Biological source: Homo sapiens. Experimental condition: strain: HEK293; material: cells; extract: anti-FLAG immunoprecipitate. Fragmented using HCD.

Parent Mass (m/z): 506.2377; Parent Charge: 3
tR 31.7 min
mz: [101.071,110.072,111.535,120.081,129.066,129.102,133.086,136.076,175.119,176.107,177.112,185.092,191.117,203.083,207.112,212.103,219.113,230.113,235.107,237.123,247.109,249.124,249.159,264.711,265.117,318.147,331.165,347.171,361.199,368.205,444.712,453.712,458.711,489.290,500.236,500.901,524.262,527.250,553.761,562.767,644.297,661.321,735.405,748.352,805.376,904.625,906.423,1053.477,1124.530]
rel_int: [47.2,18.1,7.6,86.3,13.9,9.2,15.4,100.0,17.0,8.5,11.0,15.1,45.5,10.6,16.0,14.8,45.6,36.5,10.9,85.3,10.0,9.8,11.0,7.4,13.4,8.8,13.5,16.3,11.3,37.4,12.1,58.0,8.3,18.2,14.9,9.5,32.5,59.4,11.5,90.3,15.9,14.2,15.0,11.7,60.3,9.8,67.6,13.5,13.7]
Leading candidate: GATYAFSGTHYWR - 99%
Modifications: none
Formula: C71H93N19O19
Mass error: +1.2 ppm
Intensity explained: 76%
Protein match: Hemopexin (HPX, P02790)
Location: 272-284
Taxon: Homo sapiens
Precursor neutral mass: 1515.691 Da
Order not shown by the fragments: G1-A2, S7-T9
Annotation: 101.07: a2, 110.07: H immonium, 120.08: F immonium, 129.07: b2, 136.08: Y immonium, 175.12: y1, 191.12: int(AF-CO), 207.11: int(YA-CO), 212.10: b3-H2O, 219.11: int(AF), 230.11: b3, 235.11: int(YA), 237.12: int(TY-CO), 247.11: int(TY-H2O), 265.12: int(TY), 331.17: y4^2, 361.20: y2, 444.71: y7-H2O^2, 453.71: y7^2, 500.24: prec-H2O^3, 524.26: y3, 527.25: y8^2, 553.76: y9-H2O^2, 562.77: y9^2, 644.30: y10^2, 661.32: y4, 906.42: y7, 1124.53: y9